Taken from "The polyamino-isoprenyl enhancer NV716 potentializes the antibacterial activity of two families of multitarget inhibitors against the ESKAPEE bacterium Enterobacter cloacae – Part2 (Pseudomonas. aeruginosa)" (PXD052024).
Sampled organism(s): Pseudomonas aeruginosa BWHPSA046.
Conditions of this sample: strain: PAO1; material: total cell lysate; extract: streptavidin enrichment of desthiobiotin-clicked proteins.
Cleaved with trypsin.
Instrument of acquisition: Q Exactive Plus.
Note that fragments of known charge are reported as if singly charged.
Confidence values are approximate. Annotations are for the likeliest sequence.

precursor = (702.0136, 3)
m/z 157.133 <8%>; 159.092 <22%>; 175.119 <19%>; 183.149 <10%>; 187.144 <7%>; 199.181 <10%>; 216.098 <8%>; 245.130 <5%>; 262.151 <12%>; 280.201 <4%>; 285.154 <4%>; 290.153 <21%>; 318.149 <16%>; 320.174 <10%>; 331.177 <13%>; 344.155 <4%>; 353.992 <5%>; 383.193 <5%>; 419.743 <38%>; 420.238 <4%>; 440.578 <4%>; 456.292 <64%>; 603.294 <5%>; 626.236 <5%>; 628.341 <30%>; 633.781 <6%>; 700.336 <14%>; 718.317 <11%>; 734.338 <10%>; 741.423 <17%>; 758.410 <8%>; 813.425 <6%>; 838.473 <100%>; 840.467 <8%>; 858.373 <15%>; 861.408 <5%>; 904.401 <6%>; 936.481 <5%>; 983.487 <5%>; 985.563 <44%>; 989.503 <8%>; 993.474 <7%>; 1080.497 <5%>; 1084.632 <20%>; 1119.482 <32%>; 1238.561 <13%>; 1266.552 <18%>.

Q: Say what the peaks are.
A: 175.119: y_1 +R, 456.292: y_4 +PIA, 628.341: y_6 +GD, 741.423: y_7 +L, 838.473: y_8 +P, 419.743: y_8(2+), 320.174: b_2 +YR, 603.294: b_5 +PAD, 718.317: b_6 +D, 904.401: b_7 +W, 1119.482: b_9 +TN, 1266.552: b_10 +F, 633.781: b_10(2+), 1238.561: a_10, 216.098: int(TN), 245.130: int(FP), 383.193: int(PLGD), 159.092: Imm-W

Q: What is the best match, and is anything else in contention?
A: YRPADDWTNFPLGDPIAR
Assignment confidence: 0.99
Also possible: none in contention

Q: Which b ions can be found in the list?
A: b2, b5, b6, b7, b9 and b10.

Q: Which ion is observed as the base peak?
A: That peak, m/z 838.473, is y_8: the last 8 residues (PLGDPIAR), charge 1+.

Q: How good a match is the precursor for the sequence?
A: Calculated m/z: 702.0131; error: +0.8 ppm.